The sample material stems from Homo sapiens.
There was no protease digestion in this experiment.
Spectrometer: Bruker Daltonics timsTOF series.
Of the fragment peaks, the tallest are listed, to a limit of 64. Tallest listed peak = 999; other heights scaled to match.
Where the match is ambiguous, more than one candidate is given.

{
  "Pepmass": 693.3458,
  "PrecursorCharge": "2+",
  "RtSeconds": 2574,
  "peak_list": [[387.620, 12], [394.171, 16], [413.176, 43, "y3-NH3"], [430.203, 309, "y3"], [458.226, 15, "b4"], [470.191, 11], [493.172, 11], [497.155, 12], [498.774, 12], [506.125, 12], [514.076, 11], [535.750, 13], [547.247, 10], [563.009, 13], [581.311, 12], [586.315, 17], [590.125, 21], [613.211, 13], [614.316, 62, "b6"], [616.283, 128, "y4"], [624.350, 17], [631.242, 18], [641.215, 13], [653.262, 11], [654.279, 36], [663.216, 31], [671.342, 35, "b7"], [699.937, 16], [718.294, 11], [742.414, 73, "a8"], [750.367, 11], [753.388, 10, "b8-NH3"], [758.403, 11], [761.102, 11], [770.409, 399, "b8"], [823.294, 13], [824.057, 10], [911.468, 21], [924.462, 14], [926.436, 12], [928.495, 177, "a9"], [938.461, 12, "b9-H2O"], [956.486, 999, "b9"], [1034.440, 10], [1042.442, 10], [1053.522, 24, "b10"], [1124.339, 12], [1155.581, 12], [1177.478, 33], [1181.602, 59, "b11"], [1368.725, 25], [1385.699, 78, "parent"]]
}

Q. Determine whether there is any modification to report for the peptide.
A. None to report.

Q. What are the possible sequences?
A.
* RTAEGVGVWPQW (high, 99%)